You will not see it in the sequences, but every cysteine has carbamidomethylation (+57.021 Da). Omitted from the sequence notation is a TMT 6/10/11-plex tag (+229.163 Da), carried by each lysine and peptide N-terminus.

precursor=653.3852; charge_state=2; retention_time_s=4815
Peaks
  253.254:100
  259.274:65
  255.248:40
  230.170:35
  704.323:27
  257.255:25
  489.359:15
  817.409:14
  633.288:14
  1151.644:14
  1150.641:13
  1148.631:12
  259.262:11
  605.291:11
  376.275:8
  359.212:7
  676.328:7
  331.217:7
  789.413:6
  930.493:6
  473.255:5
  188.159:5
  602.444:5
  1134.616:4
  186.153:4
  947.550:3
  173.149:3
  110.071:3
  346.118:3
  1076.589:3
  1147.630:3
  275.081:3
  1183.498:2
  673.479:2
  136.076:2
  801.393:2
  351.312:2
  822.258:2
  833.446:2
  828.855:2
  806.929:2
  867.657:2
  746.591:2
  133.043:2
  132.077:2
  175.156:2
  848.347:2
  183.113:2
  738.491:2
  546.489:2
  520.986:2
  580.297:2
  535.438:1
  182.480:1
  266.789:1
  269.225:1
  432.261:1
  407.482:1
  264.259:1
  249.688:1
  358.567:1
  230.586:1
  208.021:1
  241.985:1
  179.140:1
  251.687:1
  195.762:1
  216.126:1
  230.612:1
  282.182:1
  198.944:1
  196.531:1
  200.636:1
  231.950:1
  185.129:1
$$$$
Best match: ENCAILK
Confidence: strong, 95%
Molecular formula: C51[13C]8H102N12[15N]2O16S
Calculated mass: 1304.7528 Da
Precursor mass error: +2.3 ppm
Measured neutral mass: 1304.756 Da
Assigned peaks: y1+ = 376.275, y2+ = 489.359, y3+ = 602.444, y4+ = 673.479, y6+ = 947.550, b1+ = 359.212, b2+ = 473.255, b3+ = 633.288, b4+ = 704.323, b5+ = 817.409, b6+ = 930.493, a1+ = 331.217, a3+ = 605.291, a4+ = 676.328, a5+ = 789.413, internal NCA = 346.118, immonium C(cam) = 133.043, cleaved tag = 230.170

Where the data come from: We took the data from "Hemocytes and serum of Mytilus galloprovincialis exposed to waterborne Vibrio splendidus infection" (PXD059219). The analysed material came from Mytilus galloprovincialis. Mediterranean mussels were challenged with waterborne Vibrio splendidus for 24 hours and hemolymph proteomes were compared with unchallenged controls. Hemocytes and serum were analysed separately, each as a TMT 10-plex of 5 control and 5 infected pools, fractionated into 8 high-pH fractions. Sample details: run type: fraction series; material: hemocytes; tmt mix: 5 control and 5 Vibrio splendidus infected pools; fraction: high pH fraction 4. Proteolytic enzyme: trypsin. Mass spectrometer: LTQ Orbitrap Elite.